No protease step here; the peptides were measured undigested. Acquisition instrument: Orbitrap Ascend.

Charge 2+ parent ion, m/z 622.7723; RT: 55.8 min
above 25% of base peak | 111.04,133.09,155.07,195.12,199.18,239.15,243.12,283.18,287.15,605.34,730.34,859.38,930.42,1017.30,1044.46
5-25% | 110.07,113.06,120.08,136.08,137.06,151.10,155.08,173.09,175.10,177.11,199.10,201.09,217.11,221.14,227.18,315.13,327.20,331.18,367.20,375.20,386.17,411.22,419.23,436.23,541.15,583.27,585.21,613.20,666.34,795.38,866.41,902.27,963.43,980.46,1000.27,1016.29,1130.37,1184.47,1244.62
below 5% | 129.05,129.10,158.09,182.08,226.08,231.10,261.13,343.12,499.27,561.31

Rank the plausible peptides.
{"AENAEFM(ox)RNF": "99%"}

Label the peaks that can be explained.
  436.23 y3
  583.27 y4
  730.34 y5
  859.38 y6
  930.42 y7
  1044.46 y8
  201.09 b2
  315.13 b3
  386.17 b4
  666.34 y5-CH4SO
  795.38 y6-CH4SO
  866.41 y7-CH4SO
  980.46 y8-CH4SO
  173.09 a2
  120.08 Imm-F

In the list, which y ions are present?
y3, y4, y5, y6, y7 and y8.

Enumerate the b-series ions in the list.
b2, b3 and b4.

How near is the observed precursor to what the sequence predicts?
Taking 622.7719 as the calculated m/z, the error equals +0.7 ppm.